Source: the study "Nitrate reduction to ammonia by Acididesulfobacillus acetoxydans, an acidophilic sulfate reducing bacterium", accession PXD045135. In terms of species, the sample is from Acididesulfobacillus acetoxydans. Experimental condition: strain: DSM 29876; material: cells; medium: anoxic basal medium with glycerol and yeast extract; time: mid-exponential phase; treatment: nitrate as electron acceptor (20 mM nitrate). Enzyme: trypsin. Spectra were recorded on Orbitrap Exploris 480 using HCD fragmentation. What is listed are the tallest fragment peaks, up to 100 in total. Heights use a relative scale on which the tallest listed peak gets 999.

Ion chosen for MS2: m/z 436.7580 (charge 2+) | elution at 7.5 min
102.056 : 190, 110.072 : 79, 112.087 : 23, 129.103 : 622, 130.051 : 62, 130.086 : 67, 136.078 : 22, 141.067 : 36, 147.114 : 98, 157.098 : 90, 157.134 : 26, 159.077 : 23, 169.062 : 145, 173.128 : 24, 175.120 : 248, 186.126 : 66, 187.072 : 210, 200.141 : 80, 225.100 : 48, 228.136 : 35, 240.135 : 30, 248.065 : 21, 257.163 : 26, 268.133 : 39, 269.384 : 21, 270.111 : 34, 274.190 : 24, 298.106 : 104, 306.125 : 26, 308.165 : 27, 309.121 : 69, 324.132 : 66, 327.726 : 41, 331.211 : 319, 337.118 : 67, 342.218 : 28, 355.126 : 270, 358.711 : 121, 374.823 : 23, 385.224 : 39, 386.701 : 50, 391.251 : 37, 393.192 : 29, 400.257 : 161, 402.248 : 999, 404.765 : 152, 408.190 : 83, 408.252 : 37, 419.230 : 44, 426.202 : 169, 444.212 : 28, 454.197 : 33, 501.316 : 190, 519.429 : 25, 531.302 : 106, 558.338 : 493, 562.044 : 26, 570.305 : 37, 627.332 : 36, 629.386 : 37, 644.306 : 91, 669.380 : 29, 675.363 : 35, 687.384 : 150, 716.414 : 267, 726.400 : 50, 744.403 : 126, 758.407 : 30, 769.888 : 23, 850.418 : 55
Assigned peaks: {"y1 +K": 147.11, "y4 +PGV": 400.26, "y5 +M": 531.30, "y7 +GK": 716.41, "y7++": 358.71, "y8++ +V": 408.25, "b2 +GV": 157.10, "b4 +GK": 342.22, "b6 +MP": 570.31, "b7 +G": 627.33, "b8 +V": 726.40, "y1-NH3": 130.09, "a2": 129.10, "a3": 186.13}
Best match: GVGKMPGVK - 0.99
PTMs: none
Theoretical neutral mass: 871.4950 Da
Intensity explained: 25%
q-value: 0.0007
Organism: Acididesulfobacillus acetoxydans
Neutral mass: 871.501 Da
Likely co-fragmented peptide: EGEGVAGVR (2+, m/z 437.23): y1 175.12, b2 187.07, y2 274.19, y3 331.21, y4 402.25, y5 501.32, y6 558.34, y7 687.38, y8 744.40